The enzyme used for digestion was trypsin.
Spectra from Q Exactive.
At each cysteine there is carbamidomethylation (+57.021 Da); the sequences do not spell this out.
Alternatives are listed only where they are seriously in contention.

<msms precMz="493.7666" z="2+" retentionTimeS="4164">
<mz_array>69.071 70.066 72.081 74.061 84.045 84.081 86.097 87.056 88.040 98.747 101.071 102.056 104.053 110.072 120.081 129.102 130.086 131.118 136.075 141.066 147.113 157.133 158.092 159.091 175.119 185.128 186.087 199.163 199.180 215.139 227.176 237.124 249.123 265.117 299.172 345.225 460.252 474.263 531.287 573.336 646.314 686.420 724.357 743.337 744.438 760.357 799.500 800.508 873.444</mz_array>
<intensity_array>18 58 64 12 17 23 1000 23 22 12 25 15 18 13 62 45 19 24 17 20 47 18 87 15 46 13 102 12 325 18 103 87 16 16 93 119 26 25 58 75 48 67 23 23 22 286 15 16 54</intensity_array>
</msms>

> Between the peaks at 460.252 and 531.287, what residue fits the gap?
The interval measures 71.035 and matches alanine (A), residue mass 71.037.

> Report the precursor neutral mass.
Multiplying (m/z − 1.00728) by 2 gives a neutral mass of 985.519 Da.

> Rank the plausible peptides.
ILNDADGLR
Match confidence: near certain

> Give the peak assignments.
175.119 y1 +R | 345.225 y3 +GL | 460.252 y4 +D | 531.287 y5 +A | 646.314 y6 +D | 760.357 y7 +N | 873.444 y8 +L | 227.176 b2 +IL | 158.092 y1-NH3 | 743.337 y7-NH3 | 199.180 a2 | 86.097 immonium L/I | 87.056 immonium N | 88.040 immonium D
Further peaks fit a co-eluting peptide: NALLVANAAK, 2+, precursor 492.80. Ions: 147.113 y1 | 186.087 b2 | 299.172 b3 | 474.263 y5 | 573.336 y6 | 686.420 y7 | 799.500 y8